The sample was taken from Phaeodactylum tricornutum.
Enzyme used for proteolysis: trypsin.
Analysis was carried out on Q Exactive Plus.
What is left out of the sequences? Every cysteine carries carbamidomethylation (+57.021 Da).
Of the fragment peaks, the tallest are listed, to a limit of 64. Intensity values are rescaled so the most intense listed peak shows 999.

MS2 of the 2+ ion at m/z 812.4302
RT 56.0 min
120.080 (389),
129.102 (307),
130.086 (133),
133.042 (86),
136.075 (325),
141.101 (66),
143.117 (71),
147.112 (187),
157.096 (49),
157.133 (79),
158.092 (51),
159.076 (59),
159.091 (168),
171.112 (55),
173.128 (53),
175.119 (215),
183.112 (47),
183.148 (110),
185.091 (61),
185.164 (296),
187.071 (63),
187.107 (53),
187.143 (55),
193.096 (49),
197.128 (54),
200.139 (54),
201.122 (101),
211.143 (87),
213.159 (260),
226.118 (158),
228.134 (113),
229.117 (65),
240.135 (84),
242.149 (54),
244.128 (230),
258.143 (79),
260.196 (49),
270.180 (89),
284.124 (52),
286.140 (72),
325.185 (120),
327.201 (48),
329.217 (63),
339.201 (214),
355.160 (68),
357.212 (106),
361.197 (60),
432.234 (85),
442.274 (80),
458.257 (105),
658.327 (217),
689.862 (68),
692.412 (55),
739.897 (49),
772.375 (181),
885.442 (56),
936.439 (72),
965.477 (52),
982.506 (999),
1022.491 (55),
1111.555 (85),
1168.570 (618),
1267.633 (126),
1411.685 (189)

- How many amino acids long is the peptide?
  Its length is 15 residues.

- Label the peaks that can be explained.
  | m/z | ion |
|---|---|
| 175.119 | y1 +R |
| 361.197 | y2 +W |
| 432.234 | y3 +A |
| 658.327 | y5 +PE |
| 772.375 | y6 +N |
| 982.506 | y8 +PI |
| 1111.555 | y9 +E |
| 1168.570 | y10 +G |
| 1267.633 | y11 +V |
| 1411.685 | y13 +GS |
| 213.159 | b2 +VL |
| 270.180 | b3 +G |
| 357.212 | b4 +S |
| 158.092 | y1-NH3 |
| 965.477 | y8-NH3 |
| 339.201 | b4-H2O |
| 185.164 | a2 |
| 329.217 | a4 |
| 129.102 | internal VG-CO |
| 143.117 | internal LG-CO |
| 157.096 | internal VG |
| 159.076 | internal GE-CO |
| 171.112 | internal LG |
| 183.148 | internal PI-CO |
| 187.071 | internal GE |
| 187.107 | internal SV |
| 200.139 | internal IN-CO |
| 211.143 | internal PI |
| 226.118 | internal GSV-H2O |
| 228.134 | internal IN |
| 240.135 | internal LGS-H2O |
| 244.128 | internal GSV |
| 258.143 | internal LGS |
| 284.124 | internal GEP |
| 286.140 | internal VGE |
| 325.185 | internal PIN |
| 159.091 | immonium W |

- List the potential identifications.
  VLGSVGEPINPEAWR - 99%